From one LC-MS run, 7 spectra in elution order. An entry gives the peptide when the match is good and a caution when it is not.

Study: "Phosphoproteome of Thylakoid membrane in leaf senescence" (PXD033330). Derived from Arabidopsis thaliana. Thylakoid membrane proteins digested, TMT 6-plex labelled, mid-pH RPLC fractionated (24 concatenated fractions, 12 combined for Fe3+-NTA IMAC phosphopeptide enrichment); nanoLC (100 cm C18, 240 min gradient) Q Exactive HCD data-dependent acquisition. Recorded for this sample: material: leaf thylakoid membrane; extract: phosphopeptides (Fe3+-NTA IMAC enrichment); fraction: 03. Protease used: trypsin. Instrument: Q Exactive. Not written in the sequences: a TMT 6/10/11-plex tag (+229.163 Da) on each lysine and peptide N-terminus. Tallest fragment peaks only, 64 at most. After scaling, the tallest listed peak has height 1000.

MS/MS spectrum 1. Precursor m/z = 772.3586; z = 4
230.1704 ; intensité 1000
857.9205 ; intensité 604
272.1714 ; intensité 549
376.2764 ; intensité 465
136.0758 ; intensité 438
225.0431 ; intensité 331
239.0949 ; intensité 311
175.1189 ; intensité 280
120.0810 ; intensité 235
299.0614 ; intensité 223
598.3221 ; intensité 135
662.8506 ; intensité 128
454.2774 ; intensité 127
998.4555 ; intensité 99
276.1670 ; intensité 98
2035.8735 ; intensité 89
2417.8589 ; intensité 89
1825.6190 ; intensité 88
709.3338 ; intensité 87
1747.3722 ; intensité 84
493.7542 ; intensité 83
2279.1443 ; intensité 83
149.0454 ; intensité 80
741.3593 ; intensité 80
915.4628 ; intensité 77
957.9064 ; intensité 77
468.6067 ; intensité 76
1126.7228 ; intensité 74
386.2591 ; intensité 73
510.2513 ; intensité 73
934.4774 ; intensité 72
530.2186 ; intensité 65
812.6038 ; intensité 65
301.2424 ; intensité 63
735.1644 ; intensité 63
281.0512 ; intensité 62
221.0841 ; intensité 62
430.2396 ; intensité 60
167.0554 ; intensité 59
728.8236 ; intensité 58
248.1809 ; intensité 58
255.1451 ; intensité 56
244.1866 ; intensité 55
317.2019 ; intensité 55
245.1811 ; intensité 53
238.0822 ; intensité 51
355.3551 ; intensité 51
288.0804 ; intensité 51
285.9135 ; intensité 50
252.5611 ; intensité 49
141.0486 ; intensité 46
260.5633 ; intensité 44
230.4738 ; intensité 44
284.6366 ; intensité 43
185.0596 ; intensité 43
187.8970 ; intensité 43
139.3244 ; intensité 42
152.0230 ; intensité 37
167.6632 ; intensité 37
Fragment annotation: 120.0810 -> immonium F | 136.0758 -> immonium Y | 175.1189 -> y1 | 230.1704 -> whole tag | 255.1451 -> y2-NH3 | 272.1714 -> y2 | 288.0804 -> internal-DGD | 317.2019 -> b1 | 454.2774 -> y4-H3PO4 | 598.3221 -> b6²⁺ | 709.3338 -> b4 | 741.3593 -> y7-H3PO4 | 857.9205 -> b10²⁺ | 998.4555 -> y9-H3PO4
Best hit: SNYDKEQFEDLYEQDGDVT(ph)PR - 0.90
Chemical formula: C125[13C]8H199N30[15N]2O50P; Theoretical neutral mass: 3085.3960 Da

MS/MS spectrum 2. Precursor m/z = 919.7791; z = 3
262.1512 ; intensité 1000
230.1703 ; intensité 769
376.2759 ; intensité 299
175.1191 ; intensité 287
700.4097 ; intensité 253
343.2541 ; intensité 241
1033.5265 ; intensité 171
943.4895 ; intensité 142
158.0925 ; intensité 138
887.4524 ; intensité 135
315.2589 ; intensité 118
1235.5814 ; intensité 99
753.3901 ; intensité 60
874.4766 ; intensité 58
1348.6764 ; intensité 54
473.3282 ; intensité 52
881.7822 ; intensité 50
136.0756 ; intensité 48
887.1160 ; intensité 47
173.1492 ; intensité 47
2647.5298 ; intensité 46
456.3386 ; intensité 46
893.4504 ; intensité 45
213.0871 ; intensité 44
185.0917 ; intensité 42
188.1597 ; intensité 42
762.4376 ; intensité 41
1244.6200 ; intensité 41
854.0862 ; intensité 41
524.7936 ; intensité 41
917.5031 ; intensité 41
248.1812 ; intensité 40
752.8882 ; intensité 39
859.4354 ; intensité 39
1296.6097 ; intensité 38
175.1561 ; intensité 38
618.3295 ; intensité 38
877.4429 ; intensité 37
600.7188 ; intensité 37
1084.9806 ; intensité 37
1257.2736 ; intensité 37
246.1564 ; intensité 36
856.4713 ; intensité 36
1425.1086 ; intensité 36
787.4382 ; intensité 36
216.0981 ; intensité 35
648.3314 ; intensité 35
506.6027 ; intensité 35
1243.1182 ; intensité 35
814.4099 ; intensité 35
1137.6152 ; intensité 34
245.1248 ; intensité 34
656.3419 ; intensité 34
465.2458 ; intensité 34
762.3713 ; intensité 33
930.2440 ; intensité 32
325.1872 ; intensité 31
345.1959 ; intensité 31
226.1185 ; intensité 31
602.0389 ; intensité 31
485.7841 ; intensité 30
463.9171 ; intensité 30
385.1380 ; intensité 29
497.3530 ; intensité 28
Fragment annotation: 158.0925 -> y1-NH3 | 175.1191 -> y1 | 185.0917 -> internal-PD-CO | 213.0871 -> internal-PD | 216.0981 -> y4-NH3²⁺ | 230.1703 -> whole tag | 245.1248 -> y2-NH3 | 262.1512 -> y2 | 315.2589 -> a1 | 343.2541 -> b1 | 456.3386 -> b2 | 648.3314 -> y6 | 656.3419 -> b10-H3PO4²⁺ | 700.4097 -> b4 | 752.8882 -> y14²⁺ | 753.3901 -> y14²⁺+i | 762.3713 -> y7 | 787.4382 -> b5 | 856.4713 -> b6-H2O | 874.4766 -> b6 | 887.1160 -> precursor-H3PO4³⁺ | 887.4524 -> precursor-H3PO4³⁺+i | 893.4504 -> y17-H3PO4²⁺ | 943.4895 -> b7-H3PO4 | 1033.5265 -> y10 | 1235.5814 -> y12 | 1243.1182 -> b22-H3PO4²⁺ | 1348.6764 -> y13
Best hit: LLEDSSS(ph)PDRLSDATVNTVADSR - 0.98
Chemical formula: C107[13C]4H187N31[15N]O47P; Theoretical neutral mass: 2756.3069 Da

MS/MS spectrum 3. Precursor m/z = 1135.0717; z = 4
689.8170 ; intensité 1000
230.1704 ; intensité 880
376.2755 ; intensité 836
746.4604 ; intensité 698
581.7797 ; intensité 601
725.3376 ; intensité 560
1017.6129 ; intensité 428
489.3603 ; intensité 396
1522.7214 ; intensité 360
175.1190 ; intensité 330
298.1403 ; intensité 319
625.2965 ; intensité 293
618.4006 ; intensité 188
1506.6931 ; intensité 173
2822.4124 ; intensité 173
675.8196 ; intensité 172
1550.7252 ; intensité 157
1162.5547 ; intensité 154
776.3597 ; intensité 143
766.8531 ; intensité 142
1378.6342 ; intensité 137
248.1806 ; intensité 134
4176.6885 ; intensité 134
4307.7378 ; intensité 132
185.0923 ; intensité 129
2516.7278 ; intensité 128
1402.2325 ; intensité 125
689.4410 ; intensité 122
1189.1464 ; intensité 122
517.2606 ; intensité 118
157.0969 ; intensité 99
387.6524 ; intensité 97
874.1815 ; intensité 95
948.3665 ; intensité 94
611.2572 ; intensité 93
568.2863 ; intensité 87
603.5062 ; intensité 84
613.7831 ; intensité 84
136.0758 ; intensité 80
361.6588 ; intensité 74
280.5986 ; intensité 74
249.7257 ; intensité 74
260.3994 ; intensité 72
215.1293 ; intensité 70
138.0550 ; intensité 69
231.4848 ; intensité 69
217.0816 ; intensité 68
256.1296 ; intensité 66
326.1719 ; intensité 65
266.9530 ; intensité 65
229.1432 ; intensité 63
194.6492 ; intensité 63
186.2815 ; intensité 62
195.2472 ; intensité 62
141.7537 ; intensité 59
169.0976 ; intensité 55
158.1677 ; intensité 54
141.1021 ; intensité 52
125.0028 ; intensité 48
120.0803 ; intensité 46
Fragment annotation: 141.1021 -> internal-PA-CO | 157.0969 -> internal-PS-CO | 169.0976 -> internal-PA | 185.0923 -> internal-PS | 217.0816 -> internal-DT | 230.1704 -> whole tag | 256.1296 -> internal-SPA | 298.1403 -> internal-PAE | 376.2755 -> y1 | 489.3603 -> y2 | 517.2606 -> b8²⁺ | 581.7797 -> b9²⁺ | 618.4006 -> y3 | 625.2965 -> b10²⁺ | 689.4410 -> y4 | 689.8170 -> b11²⁺ | 725.3376 -> b12²⁺ | 746.4604 -> y5 | 766.8531 -> b13-H2O²⁺ | 1017.6129 -> y8 | 1162.5547 -> b9 | 1189.1464 -> y19²⁺ | 1378.6342 -> b11 | 1402.2325 -> y23²⁺ | 1522.7214 -> a13 | 1550.7252 -> b13
Best hit: RDTAGSESESEATPSPAEESGSGEDKEVEISAIGAEIK - 0.90
Chemical formula: C180[13C]12H313N46[15N]3O76; Theoretical neutral mass: 4536.2447 Da; From protein: Preprotein translocase subunit SECE1 (SECE1, O23342); Protein positions: 60-97

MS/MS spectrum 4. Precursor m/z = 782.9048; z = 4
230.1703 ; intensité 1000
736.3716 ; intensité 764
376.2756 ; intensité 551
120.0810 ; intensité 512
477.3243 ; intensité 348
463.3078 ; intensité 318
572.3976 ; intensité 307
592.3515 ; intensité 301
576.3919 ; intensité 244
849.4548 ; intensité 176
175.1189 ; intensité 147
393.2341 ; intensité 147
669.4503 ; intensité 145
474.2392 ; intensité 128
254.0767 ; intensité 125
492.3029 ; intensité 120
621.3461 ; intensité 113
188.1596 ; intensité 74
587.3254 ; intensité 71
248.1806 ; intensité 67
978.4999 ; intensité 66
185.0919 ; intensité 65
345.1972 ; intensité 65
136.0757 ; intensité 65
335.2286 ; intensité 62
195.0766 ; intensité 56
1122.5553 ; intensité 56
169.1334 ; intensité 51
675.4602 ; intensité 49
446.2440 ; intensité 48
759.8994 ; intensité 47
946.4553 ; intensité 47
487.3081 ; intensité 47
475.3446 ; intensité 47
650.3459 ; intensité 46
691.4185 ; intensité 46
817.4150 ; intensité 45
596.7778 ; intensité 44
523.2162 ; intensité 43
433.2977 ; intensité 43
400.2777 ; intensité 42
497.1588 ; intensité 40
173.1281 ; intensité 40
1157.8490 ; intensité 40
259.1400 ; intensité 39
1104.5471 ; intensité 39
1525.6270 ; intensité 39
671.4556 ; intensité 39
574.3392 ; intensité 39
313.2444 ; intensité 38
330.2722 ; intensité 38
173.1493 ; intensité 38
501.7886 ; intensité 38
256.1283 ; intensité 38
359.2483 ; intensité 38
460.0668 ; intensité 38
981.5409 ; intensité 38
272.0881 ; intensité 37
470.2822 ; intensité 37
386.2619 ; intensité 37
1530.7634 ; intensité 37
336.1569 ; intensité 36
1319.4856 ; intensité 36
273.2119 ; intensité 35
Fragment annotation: 136.0757 -> immonium Y | 230.1703 -> whole tag | 335.2286 -> y4²⁺ | 345.1972 -> b1 | 359.2483 -> y1-NH3 | 376.2756 -> y1 | 446.2440 -> a2 | 474.2392 -> b2 | 475.3446 -> y2 | 572.3976 -> y3 | 587.3254 -> b3 | 669.4503 -> y4 | 817.4150 -> b5 | 946.4553 -> b6
Best hit: DELTEEES(ph)LSGKDYLDPPPVK - 0.45 or DELTEEESLS(ph)GKDYLDPPPVK - 0.25 or DELTEEESLSGKDY(ph)LDPPPVK - 0.20
Too few site-determining ions to place the modification firmly.

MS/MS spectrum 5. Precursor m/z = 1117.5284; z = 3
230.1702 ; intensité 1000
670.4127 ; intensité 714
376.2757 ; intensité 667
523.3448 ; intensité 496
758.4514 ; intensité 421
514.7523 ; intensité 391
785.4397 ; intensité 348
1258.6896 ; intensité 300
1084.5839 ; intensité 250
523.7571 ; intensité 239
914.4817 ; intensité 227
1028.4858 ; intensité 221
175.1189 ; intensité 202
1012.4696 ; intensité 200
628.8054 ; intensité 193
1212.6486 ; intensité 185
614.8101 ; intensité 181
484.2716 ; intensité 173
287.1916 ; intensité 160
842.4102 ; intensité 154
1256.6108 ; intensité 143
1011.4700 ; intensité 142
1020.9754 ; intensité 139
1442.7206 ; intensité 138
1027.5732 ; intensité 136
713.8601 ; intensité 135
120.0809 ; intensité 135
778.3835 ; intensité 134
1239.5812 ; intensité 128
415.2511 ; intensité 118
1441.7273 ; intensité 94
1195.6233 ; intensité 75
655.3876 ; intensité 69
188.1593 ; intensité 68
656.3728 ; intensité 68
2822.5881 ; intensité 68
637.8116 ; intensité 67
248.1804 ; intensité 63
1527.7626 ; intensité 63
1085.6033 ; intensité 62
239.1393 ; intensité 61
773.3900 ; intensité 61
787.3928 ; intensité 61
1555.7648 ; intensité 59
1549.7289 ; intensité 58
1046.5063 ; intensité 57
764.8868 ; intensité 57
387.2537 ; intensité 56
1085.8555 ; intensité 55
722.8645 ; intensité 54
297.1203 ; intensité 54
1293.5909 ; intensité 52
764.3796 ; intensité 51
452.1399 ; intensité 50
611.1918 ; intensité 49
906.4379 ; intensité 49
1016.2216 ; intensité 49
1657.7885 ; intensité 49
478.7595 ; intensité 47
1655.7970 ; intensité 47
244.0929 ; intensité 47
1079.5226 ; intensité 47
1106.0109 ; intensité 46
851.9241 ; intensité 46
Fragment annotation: 120.0809 -> immonium F | 230.1702 -> whole tag | 244.0929 -> internal-DQ | 287.1916 -> b1 | 376.2757 -> y1 | 387.2537 -> a2 | 415.2511 -> b2 | 484.2716 -> b3-H3PO4 | 514.7523 -> b8-H3PO4²⁺ | 523.3448 -> y2 | 628.8054 -> b10-H3PO4²⁺ | 670.4127 -> y3 | 713.8601 -> b12-H3PO4²⁺ | 778.3835 -> b13-H3PO4²⁺ | 785.4397 -> y4 | 842.4102 -> b14-H3PO4²⁺ | 906.4379 -> b15-H3PO4²⁺ | 914.4817 -> y5 | 1020.9754 -> b18-H3PO4²⁺ | 1027.5732 -> y6 | 1084.5839 -> y7 | 1195.6233 -> y8-NH3 | 1212.6486 -> y8 | 1256.6108 -> b10-H3PO4 | 1441.7273 -> y11 | 1442.7206 -> y11+i | 1555.7648 -> b13-H3PO4
Best hit: GQS(ph)SREGDVELGEQQGGDQGLEDFFK - 0.85 or GQSS(ph)REGDVELGEQQGGDQGLEDFFK - 0.15
Too few site-determining ions to place the modification firmly.
Chemical formula: C133[13C]8H219N36[15N]2O54P; Theoretical neutral mass: 3349.5506 Da

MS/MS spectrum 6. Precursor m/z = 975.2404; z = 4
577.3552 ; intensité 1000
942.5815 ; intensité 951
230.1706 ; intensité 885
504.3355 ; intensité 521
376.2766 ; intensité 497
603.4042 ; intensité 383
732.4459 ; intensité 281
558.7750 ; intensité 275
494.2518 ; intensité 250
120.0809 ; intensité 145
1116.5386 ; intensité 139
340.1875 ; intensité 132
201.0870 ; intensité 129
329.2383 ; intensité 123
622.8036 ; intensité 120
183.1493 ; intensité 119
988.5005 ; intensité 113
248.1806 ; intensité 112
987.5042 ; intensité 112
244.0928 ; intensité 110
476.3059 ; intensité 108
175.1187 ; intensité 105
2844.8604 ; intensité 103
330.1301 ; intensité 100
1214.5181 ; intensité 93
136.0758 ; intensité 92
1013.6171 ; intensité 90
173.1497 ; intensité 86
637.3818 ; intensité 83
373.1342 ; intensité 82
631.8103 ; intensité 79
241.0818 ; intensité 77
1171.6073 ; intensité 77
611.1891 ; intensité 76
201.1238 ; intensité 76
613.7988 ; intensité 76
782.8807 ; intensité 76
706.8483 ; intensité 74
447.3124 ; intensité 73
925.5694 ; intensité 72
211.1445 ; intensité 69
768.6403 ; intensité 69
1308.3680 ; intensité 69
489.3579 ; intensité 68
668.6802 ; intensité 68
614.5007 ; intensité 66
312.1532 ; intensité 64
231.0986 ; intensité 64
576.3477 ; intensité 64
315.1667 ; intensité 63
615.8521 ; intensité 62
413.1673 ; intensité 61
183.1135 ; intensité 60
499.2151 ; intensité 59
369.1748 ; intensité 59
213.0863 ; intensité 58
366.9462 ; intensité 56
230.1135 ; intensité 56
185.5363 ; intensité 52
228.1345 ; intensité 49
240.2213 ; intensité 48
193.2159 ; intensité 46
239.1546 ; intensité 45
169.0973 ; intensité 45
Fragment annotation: 120.0809 -> immonium F | 169.0973 -> internal-AP | 183.1135 -> internal-VT-H2O | 183.1493 -> internal-PI-CO | 201.0870 -> internal-AE | 201.1238 -> internal-VT | 211.1445 -> internal-PI | 213.0863 -> internal-TE-H2O | 228.1345 -> internal-QV | 230.1135 -> internal-SAA | 230.1706 -> whole tag | 231.0986 -> internal-TE | 244.0928 -> internal-NE | 315.1667 -> internal-QVS | 329.2383 -> b1 | 330.1301 -> internal-AEE | 340.1875 -> internal-PIE | 373.1342 -> internal-DEQ | 376.2766 -> y1 | 476.3059 -> b2 | 504.3355 -> y2 | 577.3552 -> b3 | 603.4042 -> y3 | 732.4459 -> y4 | 942.5815 -> y6 | 987.5042 -> b7-H3PO4 | 988.5005 -> b7-H3PO4+i | 1013.6171 -> y7 | 1116.5386 -> b8-H3PO4 | 1214.5181 -> b8
Best hit: VFTPS(ph)EDEQVSAAEEALVTETVNEAPIEVQK - 0.90
Chemical formula: C161[13C]8H272N37[15N]2O63P; Theoretical neutral mass: 3896.9226 Da

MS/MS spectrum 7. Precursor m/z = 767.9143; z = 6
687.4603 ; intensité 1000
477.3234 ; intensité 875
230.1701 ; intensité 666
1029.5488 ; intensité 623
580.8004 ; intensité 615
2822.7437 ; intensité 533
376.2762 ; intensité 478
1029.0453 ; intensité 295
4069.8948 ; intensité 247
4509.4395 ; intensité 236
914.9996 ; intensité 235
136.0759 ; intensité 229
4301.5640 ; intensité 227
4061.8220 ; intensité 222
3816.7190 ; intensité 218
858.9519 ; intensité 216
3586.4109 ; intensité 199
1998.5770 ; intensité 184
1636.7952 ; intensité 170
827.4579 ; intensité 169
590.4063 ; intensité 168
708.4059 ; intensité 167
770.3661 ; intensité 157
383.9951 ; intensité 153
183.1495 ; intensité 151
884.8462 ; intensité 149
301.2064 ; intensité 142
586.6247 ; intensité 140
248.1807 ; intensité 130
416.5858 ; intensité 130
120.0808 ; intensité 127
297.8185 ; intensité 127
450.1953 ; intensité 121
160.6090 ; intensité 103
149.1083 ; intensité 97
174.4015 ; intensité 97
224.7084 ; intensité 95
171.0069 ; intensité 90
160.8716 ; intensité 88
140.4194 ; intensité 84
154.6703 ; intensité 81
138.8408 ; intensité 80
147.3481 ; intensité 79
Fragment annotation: 120.0808 -> immonium F | 136.0759 -> immonium Y | 230.1701 -> whole tag | 301.2064 -> b1 | 376.2762 -> y1 | 477.3234 -> y2 | 590.4063 -> y3 | 687.4603 -> y4 | 914.9996 -> b15²⁺ | 1029.0453 -> b17²⁺ | 1029.5488 -> b17²⁺+i
Best hit: AQEAVVNGRPFSETLVEVLYNINEQLQTDDVDVPLTK - 0.60